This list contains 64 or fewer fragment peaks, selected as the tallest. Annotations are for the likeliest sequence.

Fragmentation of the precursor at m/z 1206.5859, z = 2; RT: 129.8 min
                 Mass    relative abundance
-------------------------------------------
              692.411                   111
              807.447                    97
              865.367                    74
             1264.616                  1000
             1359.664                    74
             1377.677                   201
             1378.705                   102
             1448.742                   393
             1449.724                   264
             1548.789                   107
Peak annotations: y(12) at 1264.616, y(13) at 1377.677, y(14) at 1448.742
Putative IDs:
#1 WDSLGEYLALACSLEDIGNKSK, low, 60%
#2 something else, low, 40%
Neutral mass: 2411.157 Da

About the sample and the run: Recorded for this sample: organism: Trichodesmium; material: colonies of mixed morphology; setting: open ocean surface, subtropical Atlantic; extract: SDS protein extract, tryptic digest. Proteolytic enzyme: trypsin. Instrument: Q Exactive HF.